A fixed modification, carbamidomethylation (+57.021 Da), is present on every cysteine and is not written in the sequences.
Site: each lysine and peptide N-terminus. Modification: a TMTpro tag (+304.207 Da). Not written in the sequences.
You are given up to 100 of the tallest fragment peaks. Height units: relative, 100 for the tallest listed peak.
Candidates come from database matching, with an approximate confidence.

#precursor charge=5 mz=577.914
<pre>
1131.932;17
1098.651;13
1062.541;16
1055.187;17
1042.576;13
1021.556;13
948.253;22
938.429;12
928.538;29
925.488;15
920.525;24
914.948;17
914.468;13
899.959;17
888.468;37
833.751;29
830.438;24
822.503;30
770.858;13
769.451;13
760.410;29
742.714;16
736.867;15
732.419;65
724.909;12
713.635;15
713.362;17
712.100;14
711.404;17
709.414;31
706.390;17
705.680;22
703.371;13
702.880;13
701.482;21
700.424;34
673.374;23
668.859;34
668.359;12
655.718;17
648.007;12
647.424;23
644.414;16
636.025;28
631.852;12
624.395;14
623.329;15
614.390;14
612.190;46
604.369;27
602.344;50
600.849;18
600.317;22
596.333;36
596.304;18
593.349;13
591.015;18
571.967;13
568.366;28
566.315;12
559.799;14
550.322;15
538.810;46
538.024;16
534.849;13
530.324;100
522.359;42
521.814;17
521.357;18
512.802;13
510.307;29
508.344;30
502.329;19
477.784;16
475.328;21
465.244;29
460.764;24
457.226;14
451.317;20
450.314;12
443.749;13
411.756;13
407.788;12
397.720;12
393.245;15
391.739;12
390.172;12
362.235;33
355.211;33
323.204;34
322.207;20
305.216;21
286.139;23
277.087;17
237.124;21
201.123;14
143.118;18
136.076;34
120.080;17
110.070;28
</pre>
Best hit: GPAIGIDLGTTYSCVGVFQHGK
Estimated confidence: 0.99
PTMs: only the fixed ones
Theoretical neutral mass: 2884.5402 Da
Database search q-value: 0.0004
Protein's organism: Homo sapiens
Neutral mass: 2884.534 Da
Residues whose order the peaks leave open: P2-A3, I4-G5, I6-D7, L8-G9, T10-S13, C14-V15, F18-Q19
Marked peaks: 451.32 y(1), 508.34 y(2), 323.20 y(3)(2+), 920.53 y(5), 460.76 y(5)(2+), 510.31 y(6)(2+), 538.81 y(7)(2+), 668.36 y(9)(2+), 362.24 b(1), 530.32 b(3), 700.42 b(5), 928.54 b(7), 1098.65 b(9), 702.88 y(10)-18(2+), 703.37 y(10)-17(2+), 502.33 a(3), 286.14 int GID, 110.07 imm(H), 120.08 imm(F), 136.08 imm(Y)

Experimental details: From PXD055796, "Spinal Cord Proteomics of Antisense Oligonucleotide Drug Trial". Sample from Homo sapiens. Conditions of this sample: run type: fraction series; material: spinal cord tissue; extract: high-pH reversed-phase peptide fraction; fraction: 23. Proteins were proteolysed with trypsin. Instrument and fragmentation method: Orbitrap Astral, HCD.